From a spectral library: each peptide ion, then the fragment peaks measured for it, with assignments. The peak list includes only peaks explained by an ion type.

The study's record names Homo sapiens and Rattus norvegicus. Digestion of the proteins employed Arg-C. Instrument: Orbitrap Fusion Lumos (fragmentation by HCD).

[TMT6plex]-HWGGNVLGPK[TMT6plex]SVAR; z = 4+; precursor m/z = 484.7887
110.071	3	immonium H
158.092	7	y(1)-NH3
159.091	42	immonium W
175.118	19	y(1)
229.131	6	y(2)-NH3
230.170	57	whole tag
246.154	7	y(2)
277.156	6	b(2)^2
305.669	19	b(3)^2
334.180	19	b(4)^2
339.238	15	a(1)
367.230	61	b(1)
391.202	58	b(5)^2
432.258	8	y(4)
440.739	15	b(6)^2
443.790	29	y(6)^2
472.301	100	y(7)^2
480.532	9	precursor-NH3^4
480.782	9	precursor-NH3^4 M+1
512.343	6	internal-GPK[TMT6plex]
528.843	81	y(8)^2
553.308	5	b(2)
578.380	13	y(9)^2
610.336	8	b(3)
635.405	8	y(10)^2
663.909	12	y(11)^2
667.353	15	b(4)
692.424	13	y(12)^2
781.401	35	b(5)
Probability correct: 0.99

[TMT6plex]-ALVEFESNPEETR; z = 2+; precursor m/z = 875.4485
230.171	100	whole tag
276.162	30	y(2)
301.210	65	b(1)
414.294	56	b(2)
513.358	34	b(3)
642.412	46	b(4)
832.385	35	y(7)
918.504	35	b(6)
Probability correct: 0.99

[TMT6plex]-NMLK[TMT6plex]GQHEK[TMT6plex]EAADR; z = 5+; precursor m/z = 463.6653
110.071	84	immonium H
158.092	10	y(1)-NH3
175.119	55	y(1)
230.171	100	whole tag
267.111	6	internal-HE
273.123	7	y(2)-NH3
316.218	7	a(1)
344.215	51	b(1)
395.551	9	y(8)^3
423.251	8	b(7)^3
432.225	19	y(4)
447.263	13	a(2)
459.772	49	y(6)^2
460.067	8	precursor-H2O^5
460.269	54	precursor-NH3^5
466.268	11	b(8)^3
473.306	29	b(4)^2
475.260	43	b(2)
487.312	12	internal-EK[TMT6plex]
501.819	26	b(5)^2
524.293	51	y(7)^2
558.349	7	internal-K[TMT6plex]EA
561.271	13	y(5)
565.849	65	b(6)^2
588.344	13	b(3)
592.822	29	y(8)^2
685.372	6	y(10)^2
Probability correct: 0.99